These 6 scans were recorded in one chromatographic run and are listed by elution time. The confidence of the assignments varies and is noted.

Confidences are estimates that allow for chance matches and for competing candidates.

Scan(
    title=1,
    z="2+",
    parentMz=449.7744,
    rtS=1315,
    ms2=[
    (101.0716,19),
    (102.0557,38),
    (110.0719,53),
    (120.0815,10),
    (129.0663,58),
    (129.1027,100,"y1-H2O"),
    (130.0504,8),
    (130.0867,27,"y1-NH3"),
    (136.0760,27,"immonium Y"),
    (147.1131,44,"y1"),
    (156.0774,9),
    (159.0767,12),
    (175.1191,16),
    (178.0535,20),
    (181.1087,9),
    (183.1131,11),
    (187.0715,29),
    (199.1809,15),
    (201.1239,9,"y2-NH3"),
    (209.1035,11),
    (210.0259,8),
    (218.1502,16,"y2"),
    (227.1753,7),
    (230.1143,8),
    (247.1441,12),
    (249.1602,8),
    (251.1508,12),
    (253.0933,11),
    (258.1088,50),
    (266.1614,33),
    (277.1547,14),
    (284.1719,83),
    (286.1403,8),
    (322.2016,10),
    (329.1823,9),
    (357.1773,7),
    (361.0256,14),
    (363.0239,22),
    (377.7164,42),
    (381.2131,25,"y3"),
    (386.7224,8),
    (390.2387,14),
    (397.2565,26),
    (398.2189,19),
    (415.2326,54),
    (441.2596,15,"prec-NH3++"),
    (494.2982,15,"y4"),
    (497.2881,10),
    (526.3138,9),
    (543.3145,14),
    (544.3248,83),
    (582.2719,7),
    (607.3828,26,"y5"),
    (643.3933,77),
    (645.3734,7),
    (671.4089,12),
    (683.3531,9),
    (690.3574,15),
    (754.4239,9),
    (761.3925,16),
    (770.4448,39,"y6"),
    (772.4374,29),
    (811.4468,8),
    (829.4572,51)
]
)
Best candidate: KYIIYAK, probability 99%
Modifications: none
Molecular formula: C45H71N9O10
From protein: DNA replication licensing factor MCM2 (MCM2, P49736)
Organism: Homo sapiens
Stretches of unproven order: none

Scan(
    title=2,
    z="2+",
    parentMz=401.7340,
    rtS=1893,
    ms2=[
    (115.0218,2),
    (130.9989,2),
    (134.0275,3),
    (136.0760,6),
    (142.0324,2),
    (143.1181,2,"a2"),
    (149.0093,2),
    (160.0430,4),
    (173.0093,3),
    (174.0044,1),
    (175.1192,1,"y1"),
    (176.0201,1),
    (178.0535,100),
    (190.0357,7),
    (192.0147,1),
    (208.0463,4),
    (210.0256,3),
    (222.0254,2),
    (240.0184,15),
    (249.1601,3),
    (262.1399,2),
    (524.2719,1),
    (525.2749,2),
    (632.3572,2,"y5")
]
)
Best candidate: AVVMLNR, probability 90%
Modifications: none
Molecular formula: C34H63N11O9S
From protein: Tyrosine-protein phosphatase non-receptor type 2 (PTPN2, P17706)
Organism: Homo sapiens
Stretches of unproven order: A1-V2, V3-N6

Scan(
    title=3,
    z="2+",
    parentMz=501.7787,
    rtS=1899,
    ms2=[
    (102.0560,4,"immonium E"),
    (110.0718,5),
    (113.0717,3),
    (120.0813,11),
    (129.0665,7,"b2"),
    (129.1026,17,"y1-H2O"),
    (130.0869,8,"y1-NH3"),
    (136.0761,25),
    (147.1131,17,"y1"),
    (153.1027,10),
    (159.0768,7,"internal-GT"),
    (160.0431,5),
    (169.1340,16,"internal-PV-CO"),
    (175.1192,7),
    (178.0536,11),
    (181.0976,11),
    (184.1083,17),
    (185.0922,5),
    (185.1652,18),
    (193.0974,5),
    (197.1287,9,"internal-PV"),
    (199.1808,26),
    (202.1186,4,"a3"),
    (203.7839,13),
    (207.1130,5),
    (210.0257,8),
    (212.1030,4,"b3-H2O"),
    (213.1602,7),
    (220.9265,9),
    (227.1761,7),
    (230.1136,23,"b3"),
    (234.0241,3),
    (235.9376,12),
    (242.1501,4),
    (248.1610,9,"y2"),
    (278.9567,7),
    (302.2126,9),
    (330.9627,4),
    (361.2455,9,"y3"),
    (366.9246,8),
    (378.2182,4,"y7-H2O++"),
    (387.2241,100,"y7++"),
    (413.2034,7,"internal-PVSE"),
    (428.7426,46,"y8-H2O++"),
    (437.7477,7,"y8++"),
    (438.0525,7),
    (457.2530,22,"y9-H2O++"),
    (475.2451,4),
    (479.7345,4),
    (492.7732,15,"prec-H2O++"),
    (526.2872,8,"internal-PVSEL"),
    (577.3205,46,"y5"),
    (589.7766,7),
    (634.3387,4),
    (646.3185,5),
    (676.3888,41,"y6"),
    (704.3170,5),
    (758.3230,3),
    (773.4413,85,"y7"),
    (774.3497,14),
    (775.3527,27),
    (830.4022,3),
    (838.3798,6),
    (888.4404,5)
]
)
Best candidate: AGTPVSELTK, probability 99%
Modifications: none
Molecular formula: C43H75N11O16
From protein: NEDD4-binding protein 1 (N4BP1, O75113)
Organism: Homo sapiens
Stretches of unproven order: A1-G2, S6-E7

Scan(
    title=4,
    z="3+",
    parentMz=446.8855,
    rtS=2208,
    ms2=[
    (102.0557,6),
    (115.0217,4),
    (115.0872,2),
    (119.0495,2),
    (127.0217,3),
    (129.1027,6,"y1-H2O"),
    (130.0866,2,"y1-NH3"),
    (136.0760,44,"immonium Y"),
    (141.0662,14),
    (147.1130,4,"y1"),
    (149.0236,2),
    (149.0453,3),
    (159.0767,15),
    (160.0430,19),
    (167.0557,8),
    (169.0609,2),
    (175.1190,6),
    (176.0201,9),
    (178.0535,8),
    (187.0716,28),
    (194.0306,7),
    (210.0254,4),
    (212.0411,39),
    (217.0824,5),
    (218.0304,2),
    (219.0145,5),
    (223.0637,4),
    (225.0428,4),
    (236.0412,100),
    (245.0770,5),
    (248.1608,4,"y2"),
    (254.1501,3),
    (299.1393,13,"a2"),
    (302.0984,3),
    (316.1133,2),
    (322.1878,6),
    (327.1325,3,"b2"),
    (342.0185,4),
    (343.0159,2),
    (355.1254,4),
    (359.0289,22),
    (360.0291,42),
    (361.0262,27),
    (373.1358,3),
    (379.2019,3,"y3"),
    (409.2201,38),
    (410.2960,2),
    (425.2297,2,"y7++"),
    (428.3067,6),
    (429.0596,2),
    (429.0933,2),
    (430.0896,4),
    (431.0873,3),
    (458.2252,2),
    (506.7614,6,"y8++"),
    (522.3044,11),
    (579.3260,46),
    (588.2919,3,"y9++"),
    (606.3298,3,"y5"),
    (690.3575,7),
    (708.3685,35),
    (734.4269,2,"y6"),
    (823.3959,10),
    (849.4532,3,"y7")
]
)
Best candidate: YYYDKNIMTK, probability 90%
Modifications: none
Molecular formula: C62H91N13O18S
Stretches of unproven order: N6-I7
Another precursor seems to contribute: ADEGISFR/2 at m/z 447.72, with 175.1190 (y1); 187.0716 (b2); 316.1133 (b3); 322.1878 (y2); 373.1358 (b4); 409.2201 (y3); 522.3044 (y4); 579.3260 (y5); 708.3685 (y6); 823.3959 (y7)

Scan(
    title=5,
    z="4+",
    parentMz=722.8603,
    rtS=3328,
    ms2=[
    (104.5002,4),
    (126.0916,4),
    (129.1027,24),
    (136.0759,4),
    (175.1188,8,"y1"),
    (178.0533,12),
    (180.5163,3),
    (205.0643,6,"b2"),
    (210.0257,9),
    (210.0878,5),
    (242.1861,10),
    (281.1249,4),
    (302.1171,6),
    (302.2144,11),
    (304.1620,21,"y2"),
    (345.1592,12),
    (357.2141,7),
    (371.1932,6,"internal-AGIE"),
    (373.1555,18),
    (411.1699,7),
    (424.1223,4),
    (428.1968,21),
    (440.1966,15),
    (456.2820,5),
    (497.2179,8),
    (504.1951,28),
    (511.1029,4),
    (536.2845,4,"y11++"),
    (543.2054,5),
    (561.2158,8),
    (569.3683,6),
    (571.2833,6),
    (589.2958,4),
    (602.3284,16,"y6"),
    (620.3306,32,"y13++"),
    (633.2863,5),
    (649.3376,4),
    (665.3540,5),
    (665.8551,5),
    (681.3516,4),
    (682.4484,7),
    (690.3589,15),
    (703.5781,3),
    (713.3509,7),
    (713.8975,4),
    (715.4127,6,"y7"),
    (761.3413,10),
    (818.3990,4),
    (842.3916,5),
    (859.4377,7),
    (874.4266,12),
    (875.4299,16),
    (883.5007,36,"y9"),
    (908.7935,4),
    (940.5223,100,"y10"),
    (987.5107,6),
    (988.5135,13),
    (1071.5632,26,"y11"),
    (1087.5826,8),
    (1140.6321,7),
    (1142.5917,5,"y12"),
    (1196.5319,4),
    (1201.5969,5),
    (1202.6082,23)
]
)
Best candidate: M[+15.9949]GLERMGANSLERMGPAMGPALGAGIER, probability 75%; or MGLERMGANSLERM[+15.9949]GPAMGPALGAGIER, probability 5%; or MGLERM[+15.9949]GANSLERMGPAMGPALGAGIER, probability 5%
Localization is not certain.
From protein: Heterogeneous nuclear ribonucleoprotein M (HNRNPM, P52272)
Organism: Homo sapiens

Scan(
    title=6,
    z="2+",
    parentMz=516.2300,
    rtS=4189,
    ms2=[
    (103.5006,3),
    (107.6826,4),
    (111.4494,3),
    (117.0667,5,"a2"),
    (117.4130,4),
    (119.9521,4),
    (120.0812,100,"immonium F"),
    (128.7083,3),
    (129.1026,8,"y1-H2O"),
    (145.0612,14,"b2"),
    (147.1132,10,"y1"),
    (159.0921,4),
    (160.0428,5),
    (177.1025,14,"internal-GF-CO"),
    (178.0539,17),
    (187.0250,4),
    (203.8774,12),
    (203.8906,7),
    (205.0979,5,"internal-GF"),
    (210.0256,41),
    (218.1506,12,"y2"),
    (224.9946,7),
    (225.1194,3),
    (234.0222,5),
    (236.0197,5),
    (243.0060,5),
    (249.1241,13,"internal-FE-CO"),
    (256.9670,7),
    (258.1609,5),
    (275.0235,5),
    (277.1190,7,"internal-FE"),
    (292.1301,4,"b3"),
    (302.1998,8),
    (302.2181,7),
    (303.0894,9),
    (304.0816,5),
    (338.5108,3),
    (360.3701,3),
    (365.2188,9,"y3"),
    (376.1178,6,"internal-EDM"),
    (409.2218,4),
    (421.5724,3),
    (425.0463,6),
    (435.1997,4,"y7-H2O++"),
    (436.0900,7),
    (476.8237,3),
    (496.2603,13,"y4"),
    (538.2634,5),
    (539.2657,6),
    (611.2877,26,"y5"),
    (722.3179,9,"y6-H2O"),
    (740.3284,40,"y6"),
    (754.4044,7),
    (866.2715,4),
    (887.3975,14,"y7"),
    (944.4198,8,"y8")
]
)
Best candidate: SGFEDMFAK, probability 99%
Modifications: none
Molecular formula: C46H66N10O15S
From protein: E3 SUMO-protein ligase RanBP2 (RANBP2, P49792)
Organism: Homo sapiens
Stretches of unproven order: none

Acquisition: Species of origin: Homo sapiens. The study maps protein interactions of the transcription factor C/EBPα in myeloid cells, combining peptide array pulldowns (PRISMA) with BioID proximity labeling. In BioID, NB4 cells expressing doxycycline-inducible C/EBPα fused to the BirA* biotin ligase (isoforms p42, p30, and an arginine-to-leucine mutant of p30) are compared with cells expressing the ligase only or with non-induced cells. The protease here was trypsin. Precursor fragmentation: HCD.